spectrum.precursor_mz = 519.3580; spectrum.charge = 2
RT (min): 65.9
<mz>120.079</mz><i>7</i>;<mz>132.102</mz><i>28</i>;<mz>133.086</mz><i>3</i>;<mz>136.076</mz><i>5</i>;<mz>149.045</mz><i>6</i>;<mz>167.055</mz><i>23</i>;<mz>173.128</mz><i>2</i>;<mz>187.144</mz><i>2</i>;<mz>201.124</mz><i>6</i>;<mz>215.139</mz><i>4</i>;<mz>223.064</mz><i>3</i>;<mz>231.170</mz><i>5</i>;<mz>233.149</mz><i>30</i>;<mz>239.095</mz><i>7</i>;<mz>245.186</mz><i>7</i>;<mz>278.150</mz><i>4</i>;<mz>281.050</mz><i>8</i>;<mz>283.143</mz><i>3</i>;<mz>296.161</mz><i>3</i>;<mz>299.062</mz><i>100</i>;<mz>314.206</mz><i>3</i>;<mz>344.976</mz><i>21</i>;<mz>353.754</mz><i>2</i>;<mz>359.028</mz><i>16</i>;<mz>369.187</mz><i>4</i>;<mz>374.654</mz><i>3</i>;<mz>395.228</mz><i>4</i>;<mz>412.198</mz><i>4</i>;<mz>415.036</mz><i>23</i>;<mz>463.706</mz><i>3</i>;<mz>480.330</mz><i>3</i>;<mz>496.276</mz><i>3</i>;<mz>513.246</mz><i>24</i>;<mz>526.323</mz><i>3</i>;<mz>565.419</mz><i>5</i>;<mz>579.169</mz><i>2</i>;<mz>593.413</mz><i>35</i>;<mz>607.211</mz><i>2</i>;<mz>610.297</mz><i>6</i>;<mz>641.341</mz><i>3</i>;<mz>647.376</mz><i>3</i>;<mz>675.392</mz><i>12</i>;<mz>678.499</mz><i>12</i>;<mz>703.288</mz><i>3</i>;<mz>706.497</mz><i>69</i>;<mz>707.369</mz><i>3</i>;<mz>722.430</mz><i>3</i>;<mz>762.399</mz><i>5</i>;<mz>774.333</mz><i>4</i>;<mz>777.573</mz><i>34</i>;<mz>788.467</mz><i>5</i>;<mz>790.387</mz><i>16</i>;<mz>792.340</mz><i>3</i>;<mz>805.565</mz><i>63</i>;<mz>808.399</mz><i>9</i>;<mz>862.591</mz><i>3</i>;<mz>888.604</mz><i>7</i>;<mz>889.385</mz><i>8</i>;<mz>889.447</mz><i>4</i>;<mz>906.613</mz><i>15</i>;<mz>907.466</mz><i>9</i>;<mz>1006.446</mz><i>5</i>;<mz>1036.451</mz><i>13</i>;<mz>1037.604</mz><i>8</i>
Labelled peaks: 132.10 (y1) | 215.14 (y2-18) | 233.15 (y2) | 314.21 (y3-18) | 353.75 (b6(2+)) | 480.33 (b4) | 565.42 (a5) | 593.41 (b5) | 678.50 (a6) | 706.50 (b6) | 777.57 (a7) | 805.57 (b7) | 888.60 (b8-18) | 906.61 (b8)
Proposed sequence: RPILIIVTL
Probability: 0.99
Formula: C50H92N12O11 | Precursor mass error: +0.6 ppm | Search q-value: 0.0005 | Organism: Homo sapiens | Precursor neutral mass: 1036.701 Da

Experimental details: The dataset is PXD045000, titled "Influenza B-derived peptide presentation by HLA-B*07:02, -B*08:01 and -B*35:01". The specimen is from Homo sapiens. Conditions of this sample: strain: C1R.B*07:02; material: B-lymphoblastoid cells; genotype: transfected with HLA-B*07:02; treatment: uninfected; extract: HLA class I peptides immunopurified with W6/32 antibody; fraction: pool 3. The experiment did not involve protease digestion of the sample. Mass spectrometer: Q Exactive.